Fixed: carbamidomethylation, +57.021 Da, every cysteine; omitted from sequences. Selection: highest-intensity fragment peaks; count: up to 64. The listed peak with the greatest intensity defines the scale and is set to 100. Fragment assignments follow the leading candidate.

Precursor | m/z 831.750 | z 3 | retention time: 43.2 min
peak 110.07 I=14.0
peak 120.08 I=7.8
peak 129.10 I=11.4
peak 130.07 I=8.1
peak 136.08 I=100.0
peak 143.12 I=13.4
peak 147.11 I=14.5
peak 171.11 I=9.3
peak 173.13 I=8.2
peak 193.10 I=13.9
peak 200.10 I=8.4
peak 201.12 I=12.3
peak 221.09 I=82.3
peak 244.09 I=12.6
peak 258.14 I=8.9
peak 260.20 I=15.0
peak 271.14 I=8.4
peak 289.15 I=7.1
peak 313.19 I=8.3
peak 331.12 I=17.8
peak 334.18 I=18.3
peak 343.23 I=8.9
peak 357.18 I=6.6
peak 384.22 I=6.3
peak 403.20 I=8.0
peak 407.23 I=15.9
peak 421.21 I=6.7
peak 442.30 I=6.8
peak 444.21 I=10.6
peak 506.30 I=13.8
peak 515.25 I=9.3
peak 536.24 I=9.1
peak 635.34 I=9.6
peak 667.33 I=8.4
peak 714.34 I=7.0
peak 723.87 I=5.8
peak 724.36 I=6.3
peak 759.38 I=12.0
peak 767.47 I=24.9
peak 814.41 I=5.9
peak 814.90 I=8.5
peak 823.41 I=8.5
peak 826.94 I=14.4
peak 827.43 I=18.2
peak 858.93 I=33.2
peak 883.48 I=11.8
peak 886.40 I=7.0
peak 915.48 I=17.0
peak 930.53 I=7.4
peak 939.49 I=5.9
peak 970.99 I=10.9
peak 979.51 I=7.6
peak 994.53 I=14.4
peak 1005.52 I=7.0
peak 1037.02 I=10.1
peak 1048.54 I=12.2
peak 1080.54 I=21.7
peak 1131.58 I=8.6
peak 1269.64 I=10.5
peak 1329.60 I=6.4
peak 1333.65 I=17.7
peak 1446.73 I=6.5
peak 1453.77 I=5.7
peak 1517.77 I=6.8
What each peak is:
110.07 → H immonium
129.10 → y1-H2O
136.08 → Y immonium
143.12 → internal GL-CO
147.11 → y1
171.11 → internal GL
173.13 → internal LS-CO
193.10 → a2
200.10 → internal AQ
201.12 → internal LS
221.09 → b2
244.09 → internal DQ
258.14 → internal GLS
260.20 → y2
271.14 → internal AQA
313.19 → internal QLA
331.12 → internal SDQ
334.18 → b3
343.23 → y3-CH4SO
357.18 → internal DQL
384.22 → internal LAQA
403.20 → b4-H2O
407.23 → y3
421.21 → b4
442.30 → y4-CH4SO
444.21 → internal LSDQ
506.30 → y4
536.24 → b5
635.34 → y5
667.33 → y11 2+
723.87 → y12 2+
759.38 → y13 2+
767.47 → y7-CH4SO
814.41 → y14-H2O 2+
814.90 → y14-NH3 2+
823.41 → y14 2+
826.94 → y15-CH4SO 2+
827.43 → y15-CH4SO 2+ 13C
858.93 → y15 2+
883.48 → y16-CH4SO 2+
915.48 → y16 2+
930.53 → y8-CH4SO
970.99 → y17-NH3 2+
979.51 → y17 2+
994.53 → y8
1037.02 → y18 2+
1048.54 → y19-CH4SO 2+
1080.54 → y19 2+
1131.58 → y9
1269.64 → y11-CH4SO
1333.65 → y11
1446.73 → y12
1453.77 → y13-CH4SO
1517.77 → y13
Candidate peptides: {"YGLSDQLAQAISDHYPVEVM[+15.9949]LK": "99%"}
Formula: C111H173N27O36S | Theoretical neutral mass: 2492.2257 Da | Backbone bonds with an ion: 17 of 21 | Protein: Deoxyribonuclease-1 (DNASE1, P24855) | Residues: 261-282 | Organism: Homo sapiens | Observed mass: 2492.228 Da | Stretches of unproven order: Y1-G2, S12-D13, Y15-V17

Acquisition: This one is from Homo sapiens. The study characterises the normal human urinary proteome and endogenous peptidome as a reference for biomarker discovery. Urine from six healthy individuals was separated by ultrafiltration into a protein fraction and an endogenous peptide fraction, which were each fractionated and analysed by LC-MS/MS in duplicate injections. Sample conditions: material: urine; clinical group: healthy; extract: protein fraction (ultrafiltration retentate, digested); fraction: fraction 6; method: LC-MS/MS, Q Exactive. Note that fragmentation was by HCD.